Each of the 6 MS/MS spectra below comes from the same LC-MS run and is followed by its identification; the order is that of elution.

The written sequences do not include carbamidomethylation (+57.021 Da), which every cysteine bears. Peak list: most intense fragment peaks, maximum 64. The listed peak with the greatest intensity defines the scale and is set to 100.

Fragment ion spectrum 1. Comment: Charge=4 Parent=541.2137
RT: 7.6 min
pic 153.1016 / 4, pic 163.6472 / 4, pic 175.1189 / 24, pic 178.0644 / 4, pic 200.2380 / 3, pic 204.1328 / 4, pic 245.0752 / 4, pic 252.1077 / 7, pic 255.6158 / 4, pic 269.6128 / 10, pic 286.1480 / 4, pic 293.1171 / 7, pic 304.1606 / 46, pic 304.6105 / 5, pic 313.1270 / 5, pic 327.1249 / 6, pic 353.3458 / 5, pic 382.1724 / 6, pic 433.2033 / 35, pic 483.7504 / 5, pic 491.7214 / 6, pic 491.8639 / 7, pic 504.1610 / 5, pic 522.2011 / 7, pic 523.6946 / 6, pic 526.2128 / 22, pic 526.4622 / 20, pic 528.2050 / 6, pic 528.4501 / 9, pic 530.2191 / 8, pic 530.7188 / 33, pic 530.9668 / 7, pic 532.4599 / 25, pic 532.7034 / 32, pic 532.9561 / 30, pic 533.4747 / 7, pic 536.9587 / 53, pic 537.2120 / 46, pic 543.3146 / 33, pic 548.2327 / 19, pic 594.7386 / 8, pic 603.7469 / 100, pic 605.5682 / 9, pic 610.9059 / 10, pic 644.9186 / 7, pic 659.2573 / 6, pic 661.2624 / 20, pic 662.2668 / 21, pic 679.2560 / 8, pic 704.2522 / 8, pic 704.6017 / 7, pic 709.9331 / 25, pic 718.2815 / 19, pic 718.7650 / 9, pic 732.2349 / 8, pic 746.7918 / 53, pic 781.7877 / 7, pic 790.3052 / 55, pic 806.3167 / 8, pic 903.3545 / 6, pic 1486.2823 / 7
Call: [Carbamyl]-CKNHSGNDERDEEDEER (confidence 0.90)
Modified residues: carbamylation on the N-terminus
Elemental formula: C80H124N30O39S
Monoisotopic mass: 2160.8363 Da
Precursor error: -4.9 ppm
Organism: Homo sapiens
Peak identities: 175.12 y1, 245.08 internal-DE, 252.11 internal-NH, 286.15 y2-H2O, 304.16 y2, 327.12 b5-NH3^2, 433.20 y3, 530.22 y4-H2O, 536.96 parent-NH3^4, 537.21 parent-NH3^4+i, 548.23 y4, 594.74 y9-H2O^2, 603.75 y9^2, 610.91 y15^3, 659.26 y5-H2O, 661.26 y10^2, 718.28 y11^2, 746.79 y12^2, 781.79 y13-NH3^2, 790.31 y13^2, 806.32 y6

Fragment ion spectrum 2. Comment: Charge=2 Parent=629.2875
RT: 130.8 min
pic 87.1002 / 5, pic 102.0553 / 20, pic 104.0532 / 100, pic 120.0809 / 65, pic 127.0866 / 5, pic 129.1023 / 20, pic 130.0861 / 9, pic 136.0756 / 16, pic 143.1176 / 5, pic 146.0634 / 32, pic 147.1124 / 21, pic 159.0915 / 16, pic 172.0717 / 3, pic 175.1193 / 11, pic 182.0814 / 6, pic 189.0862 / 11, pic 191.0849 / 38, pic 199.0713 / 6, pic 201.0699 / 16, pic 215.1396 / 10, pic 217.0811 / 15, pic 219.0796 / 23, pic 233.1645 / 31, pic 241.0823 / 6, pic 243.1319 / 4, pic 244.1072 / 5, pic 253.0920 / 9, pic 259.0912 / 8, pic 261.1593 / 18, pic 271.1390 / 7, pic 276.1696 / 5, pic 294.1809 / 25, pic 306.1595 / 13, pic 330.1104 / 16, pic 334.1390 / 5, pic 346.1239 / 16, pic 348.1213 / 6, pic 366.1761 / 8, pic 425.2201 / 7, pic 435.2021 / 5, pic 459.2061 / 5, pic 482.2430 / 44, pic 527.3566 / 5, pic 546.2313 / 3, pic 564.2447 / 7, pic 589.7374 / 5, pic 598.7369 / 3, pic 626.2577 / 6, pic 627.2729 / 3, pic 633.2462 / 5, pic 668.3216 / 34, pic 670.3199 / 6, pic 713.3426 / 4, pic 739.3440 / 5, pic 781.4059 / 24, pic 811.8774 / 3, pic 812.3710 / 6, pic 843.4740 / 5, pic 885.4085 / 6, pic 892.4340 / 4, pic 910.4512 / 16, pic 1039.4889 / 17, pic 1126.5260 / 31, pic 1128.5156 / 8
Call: MSEELWGMFK (confidence 0.99)
Modified residues: none
Elemental formula: C57H84N12O16S2
Monoisotopic mass: 1256.5570 Da
Precursor error: +2.8 ppm
Organism: Homo sapiens
Peak identities: 102.06 imm E, 104.05 imm M, 120.08 imm F, 129.10 y1-H2O, 130.09 y1-NH3, 147.11 y1, 159.09 imm W, 189.09 internal-SE-CO, 191.08 a2, 199.07 internal-SE-H2O, 201.07 b2-H2O, 215.14 internal-EL-CO, 217.08 internal-SE, 219.08 b2, 241.08 internal-EE-H2O, 243.13 internal-EL, 244.11 internal-WG, 259.09 internal-EE, 276.17 y2-H2O, 294.18 y2, 330.11 b3-H2O, 346.12 internal-SEE, 348.12 b3, 425.22 y3, 459.21 internal-SEEL, 482.24 y4, 668.32 y5, 781.41 y6, 892.43 y7-H2O, 910.45 y7, 1039.49 y8, 1126.53 y9

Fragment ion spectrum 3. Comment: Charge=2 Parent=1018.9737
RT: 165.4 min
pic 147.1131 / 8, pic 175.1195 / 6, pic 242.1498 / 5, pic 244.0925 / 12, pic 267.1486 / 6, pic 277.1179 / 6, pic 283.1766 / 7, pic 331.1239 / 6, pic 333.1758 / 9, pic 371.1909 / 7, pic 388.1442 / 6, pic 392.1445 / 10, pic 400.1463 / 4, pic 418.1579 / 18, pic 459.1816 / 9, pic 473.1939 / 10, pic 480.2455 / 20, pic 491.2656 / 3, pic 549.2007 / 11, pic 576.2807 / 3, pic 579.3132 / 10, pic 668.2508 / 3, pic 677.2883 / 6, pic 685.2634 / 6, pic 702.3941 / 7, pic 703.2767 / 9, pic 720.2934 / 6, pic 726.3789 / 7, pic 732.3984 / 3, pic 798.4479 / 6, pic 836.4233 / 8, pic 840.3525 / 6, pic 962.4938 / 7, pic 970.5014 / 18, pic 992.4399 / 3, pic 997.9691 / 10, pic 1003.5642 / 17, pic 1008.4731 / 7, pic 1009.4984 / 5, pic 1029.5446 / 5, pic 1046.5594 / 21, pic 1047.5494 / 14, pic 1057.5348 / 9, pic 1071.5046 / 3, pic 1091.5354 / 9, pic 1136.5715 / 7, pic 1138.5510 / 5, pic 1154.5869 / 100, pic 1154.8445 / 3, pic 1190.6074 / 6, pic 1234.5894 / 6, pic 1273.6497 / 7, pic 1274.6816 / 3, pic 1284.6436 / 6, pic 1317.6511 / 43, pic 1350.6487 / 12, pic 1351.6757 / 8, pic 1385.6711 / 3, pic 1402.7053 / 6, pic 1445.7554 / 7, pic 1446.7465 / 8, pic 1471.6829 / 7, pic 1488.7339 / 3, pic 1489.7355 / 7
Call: SSQDMK[Carbamyl]YPSPFFVFGEK (confidence 0.95)
Modified residues: carbamylation on K6
Elemental formula: C94H133N21O28S
Monoisotopic mass: 2035.9350 Da
Precursor error: -1.0 ppm
Organism: Homo sapiens
Peak identities: 147.11 y1, 244.09 internal-QD, 331.12 internal-SQD, 333.18 y3, 400.15 b4-H2O, 418.16 b4, 480.25 y4, 491.27 internal-PFFV, 549.20 b5, 576.28 internal-PSPFF, 579.31 y5, 703.28 b6-NH3, 720.29 b6, 726.38 y6, 970.50 y8, 1057.53 y9, 1136.57 y10-H2O, 1154.59 y10, 1317.65 y11, 1488.73 y12

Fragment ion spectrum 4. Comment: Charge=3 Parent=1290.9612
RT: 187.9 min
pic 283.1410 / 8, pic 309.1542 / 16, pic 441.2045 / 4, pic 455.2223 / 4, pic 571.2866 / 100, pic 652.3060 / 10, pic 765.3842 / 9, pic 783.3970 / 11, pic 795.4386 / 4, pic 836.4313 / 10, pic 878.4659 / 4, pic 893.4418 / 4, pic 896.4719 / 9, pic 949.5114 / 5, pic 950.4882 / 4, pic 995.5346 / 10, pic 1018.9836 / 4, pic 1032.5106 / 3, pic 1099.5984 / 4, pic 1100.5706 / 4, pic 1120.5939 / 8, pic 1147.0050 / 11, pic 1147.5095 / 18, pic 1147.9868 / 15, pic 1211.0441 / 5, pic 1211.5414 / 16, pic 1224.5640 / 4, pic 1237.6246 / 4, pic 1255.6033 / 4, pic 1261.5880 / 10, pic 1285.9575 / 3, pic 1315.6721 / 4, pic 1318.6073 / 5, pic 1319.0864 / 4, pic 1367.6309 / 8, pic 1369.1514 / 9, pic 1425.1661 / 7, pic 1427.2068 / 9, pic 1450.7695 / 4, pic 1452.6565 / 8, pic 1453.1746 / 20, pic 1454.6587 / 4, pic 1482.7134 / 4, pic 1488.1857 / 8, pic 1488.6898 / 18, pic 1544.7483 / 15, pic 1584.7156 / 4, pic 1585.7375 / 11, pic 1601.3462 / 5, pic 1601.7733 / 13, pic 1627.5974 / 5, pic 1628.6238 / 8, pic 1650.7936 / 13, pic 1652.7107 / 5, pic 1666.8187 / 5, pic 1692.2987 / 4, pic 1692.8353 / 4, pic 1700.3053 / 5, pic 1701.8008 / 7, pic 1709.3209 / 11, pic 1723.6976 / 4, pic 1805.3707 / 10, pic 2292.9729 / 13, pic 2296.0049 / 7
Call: TAGPQSQLLAGIVVDKPPSTMQFEDDDHGPPAPPNPF (confidence 0.90)
Modified residues: none
Elemental formula: C172H260N44O56S
Monoisotopic mass: 3869.8571 Da
Precursor error: +1.2 ppm
Organism: Homo sapiens
Peak identities: 283.14 internal-GPQ, 309.15 b4-H2O, 441.20 internal-PQSQ, 455.22 b5, 571.29 y5, 652.31 b7-H2O, 765.38 b8-H2O, 783.40 b8, 836.43 y8, 878.47 b9-H2O, 893.44 y9, 896.47 b9, 949.51 b10-H2O, 950.49 b10-NH3, 1120.59 b12-NH3, 1147.01 y21^2, 1147.51 y21^2+i, 1211.04 y22^2, 1367.63 y25^2, 1450.77 b15, 1452.66 y27^2, 1488.19 y28^2, 1488.69 y28^2+i, 1544.75 y29^2, 1650.79 b32^2, 1700.31 y32-NH3^2, 2292.97 y21

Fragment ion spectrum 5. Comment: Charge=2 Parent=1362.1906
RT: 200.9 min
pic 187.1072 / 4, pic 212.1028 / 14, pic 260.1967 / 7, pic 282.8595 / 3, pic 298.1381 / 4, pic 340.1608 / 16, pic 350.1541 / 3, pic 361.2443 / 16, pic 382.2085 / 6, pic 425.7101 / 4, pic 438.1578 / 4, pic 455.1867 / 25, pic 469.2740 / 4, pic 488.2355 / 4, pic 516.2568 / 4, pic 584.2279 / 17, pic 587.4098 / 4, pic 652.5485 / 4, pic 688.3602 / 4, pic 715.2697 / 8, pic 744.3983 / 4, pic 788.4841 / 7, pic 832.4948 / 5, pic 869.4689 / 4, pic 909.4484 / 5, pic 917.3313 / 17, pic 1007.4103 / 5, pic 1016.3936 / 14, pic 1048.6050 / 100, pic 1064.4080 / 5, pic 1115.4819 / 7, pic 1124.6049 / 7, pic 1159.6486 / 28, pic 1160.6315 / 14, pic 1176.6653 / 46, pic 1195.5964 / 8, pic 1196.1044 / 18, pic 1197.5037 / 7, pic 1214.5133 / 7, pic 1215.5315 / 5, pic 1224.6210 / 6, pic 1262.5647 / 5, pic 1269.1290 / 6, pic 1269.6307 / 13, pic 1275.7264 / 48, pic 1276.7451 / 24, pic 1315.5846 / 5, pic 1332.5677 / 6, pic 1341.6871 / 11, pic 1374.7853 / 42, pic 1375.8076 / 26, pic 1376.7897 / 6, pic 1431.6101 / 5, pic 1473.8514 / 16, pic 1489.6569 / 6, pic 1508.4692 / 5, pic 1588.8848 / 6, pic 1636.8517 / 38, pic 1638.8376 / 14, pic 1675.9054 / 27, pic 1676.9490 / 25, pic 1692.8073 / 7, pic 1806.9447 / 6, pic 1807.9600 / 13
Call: SVFPNQDEMSDVVVQPYNSLLTLK (confidence 0.99)
Modified residues: none
Elemental formula: C121H191N29O40S
Monoisotopic mass: 2722.3524 Da
Precursor error: +5.2 ppm
Organism: Homo sapiens
Peak identities: 187.11 b2, 212.10 internal-PN, 260.20 y2, 340.16 internal-PNQ, 361.24 y3, 455.19 internal-PNQD, 584.23 internal-PNQDE, 587.41 y5, 688.36 internal-PYNSLL, 715.27 internal-PNQDEM, 788.48 y7, 1048.61 y9, 1159.65 y10-NH3, 1176.67 y10, 1195.60 y21^2, 1196.10 y21^2+i, 1269.13 y22^2, 1269.63 y22^2+i, 1275.73 y11, 1374.79 y12, 1431.61 b13-NH3, 1473.85 y13, 1588.88 y14, 1675.91 y15, 1806.94 y16, 1807.96 y16+i

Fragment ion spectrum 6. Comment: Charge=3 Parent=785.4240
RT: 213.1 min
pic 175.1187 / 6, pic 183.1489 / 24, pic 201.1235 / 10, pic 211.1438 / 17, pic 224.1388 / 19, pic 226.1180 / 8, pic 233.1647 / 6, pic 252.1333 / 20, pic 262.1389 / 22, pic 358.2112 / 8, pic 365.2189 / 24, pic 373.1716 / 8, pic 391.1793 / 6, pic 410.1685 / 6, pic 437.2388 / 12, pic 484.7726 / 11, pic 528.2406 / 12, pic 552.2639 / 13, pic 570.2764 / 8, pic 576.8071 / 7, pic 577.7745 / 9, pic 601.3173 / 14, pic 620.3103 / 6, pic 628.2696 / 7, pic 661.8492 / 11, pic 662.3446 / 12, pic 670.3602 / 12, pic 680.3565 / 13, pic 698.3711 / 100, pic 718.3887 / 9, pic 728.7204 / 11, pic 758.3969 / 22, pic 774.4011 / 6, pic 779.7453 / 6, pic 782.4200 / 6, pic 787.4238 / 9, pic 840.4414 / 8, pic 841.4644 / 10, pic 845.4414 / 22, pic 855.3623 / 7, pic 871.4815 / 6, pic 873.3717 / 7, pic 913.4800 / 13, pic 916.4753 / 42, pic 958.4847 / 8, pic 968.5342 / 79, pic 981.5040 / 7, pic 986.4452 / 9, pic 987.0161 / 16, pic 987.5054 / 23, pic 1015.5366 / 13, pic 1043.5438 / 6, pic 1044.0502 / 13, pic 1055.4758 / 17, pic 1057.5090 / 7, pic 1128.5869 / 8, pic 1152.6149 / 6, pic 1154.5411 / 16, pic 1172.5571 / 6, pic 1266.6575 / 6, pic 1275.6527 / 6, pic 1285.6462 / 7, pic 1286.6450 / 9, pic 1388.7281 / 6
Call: [Carbamyl]-KPLFFDLALNHVAFPPLEDK (confidence 0.99)
Modified residues: carbamylation on the N-terminus
Elemental formula: C113H168N26O29
Monoisotopic mass: 2353.2471 Da
Precursor error: +1.3 ppm
Organism: Homo sapiens
Peak identities: 183.15 internal-PL-CO, 211.14 internal-PL, 252.13 b2-NH3, 262.14 y2, 358.21 internal-PLF, 365.22 b3-NH3, 373.17 y3-H2O, 391.18 y3, 410.17 internal-FFD, 437.24 internal-PPLE, 552.26 internal-PPLED, 576.81 y10^2, 601.32 y5, 620.31 internal-PLFFD, 661.85 b11-NH3^2, 670.36 b11^2, 680.36 y6-H2O, 698.37 y6, 779.75 parent-NH3^3, 782.42 y14^2, 845.44 y7, 913.48 y16^2, 916.48 y8, 958.48 b8-NH3, 987.02 y17^2, 1015.54 y9, 1043.54 y18^2, 1044.05 y18^2+i, 1152.61 y10, 1266.66 y11

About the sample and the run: The sample was obtained from Homo sapiens. Experimental condition: strain: LoVo. Frag. method: HCD.